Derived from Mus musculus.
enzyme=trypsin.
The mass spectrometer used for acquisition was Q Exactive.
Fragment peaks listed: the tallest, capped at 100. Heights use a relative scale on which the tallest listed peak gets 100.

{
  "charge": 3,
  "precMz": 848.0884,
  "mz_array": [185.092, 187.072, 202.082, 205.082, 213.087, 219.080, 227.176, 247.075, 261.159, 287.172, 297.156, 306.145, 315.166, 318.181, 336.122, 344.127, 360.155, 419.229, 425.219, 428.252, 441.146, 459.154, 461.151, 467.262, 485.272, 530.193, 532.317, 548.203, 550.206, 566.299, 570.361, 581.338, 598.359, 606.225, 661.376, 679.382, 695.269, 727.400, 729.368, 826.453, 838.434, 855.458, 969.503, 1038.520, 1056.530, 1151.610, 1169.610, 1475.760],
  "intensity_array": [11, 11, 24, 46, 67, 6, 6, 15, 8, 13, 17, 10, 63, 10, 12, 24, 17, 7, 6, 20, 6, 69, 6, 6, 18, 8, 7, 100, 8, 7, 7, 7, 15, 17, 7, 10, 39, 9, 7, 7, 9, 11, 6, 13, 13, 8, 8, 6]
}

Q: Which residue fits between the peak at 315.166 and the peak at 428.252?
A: A residue mass of 113.084, that of leucine or isoleucine (L/I), matches the observed gap of 113.086.

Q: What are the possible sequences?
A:
* NSLLGIEGANSIFTGFLLFPDMDA (0.99)

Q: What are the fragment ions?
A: 185.092: int(PD-CO) | 187.072: y2-H2O | 202.082: b2 | 205.082: y2 | 213.087: int(PD) | 219.080: int(DM-CO) | 227.176: int(LL) | 247.075: int(DM) | 261.159: int(IF) | 287.172: a3 | 297.156: b3-H2O | 306.145: int(FTG) | 315.166: b3 | 318.181: int(GFL) | 336.122: y3 | 344.127: int(PDM) | 360.155: int(FPD) | 419.229: int(IFTG) | 428.252: b4 | 459.154: int(PDMD) | 467.262: b5-H2O | 485.272: b5 | 530.193: y5-H2O | 548.203: y5 | 570.361: a6 | 598.359: b6 | 695.269: y6 | 727.400: b7 | 838.434: b9-NH3 | 855.458: b9 | 969.503: b10 | 1038.520: b11-H2O | 1056.530: b11 | 1151.610: b12-H2O | 1169.610: b12

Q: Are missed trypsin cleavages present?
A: None present.

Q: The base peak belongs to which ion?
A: The ion at m/z 548.203 is y5, corresponding to the last 5 residues (PDMDA), charge 1+.

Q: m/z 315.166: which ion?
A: The ion b3 accounts for m/z 315.166: the first 3 residues (NSL), charge 1+.